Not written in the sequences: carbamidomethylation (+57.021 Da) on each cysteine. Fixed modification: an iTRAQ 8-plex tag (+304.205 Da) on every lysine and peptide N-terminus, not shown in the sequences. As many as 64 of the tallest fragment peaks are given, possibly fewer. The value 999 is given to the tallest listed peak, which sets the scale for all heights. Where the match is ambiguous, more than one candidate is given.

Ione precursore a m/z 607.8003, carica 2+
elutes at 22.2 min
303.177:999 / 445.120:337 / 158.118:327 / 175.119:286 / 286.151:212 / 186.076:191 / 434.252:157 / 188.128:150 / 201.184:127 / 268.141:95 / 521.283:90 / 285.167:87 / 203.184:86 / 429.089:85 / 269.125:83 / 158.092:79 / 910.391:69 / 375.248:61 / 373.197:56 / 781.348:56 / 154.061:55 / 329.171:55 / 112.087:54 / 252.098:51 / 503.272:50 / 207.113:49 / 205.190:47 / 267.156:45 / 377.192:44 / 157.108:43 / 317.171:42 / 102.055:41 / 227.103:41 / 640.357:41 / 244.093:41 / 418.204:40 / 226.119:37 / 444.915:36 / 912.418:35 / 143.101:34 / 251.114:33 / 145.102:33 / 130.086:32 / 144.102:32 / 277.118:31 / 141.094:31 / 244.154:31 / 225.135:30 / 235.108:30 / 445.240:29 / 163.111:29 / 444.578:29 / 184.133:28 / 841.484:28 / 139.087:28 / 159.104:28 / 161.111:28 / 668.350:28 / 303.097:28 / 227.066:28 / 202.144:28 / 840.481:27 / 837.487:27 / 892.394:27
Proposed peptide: ESFEDQR (99%)
Molecular formula: C44[13C]7H79N14[15N]O19; Calculated mass: 1213.5882 Da; Explained intensity: 44%; Bonds covered: 6 of 6
Fragment matches: 175.119: y1 | 303.177: y2 | 418.204: y3 | 781.348: y6 | 434.252: b1 | 521.283: b2 | 668.350: b3 | 912.418: b5 | 157.108: y1-H2O | 158.092: y1-NH3 | 285.167: y2-H2O | 286.151: y2-NH3 | 503.272: b2-H2O | 640.357: a3 | 102.055: E immonium | 112.087: R-NH3 immonium

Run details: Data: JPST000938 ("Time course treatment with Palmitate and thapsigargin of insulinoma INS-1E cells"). The specimen is from Rattus rattus. The sample: material: INS-1E insulinoma cells; strain: INS-1E. Cleaved with trypsin. Acquisition details: instrument LTQ Orbitrap Velos, fragmentation HCD.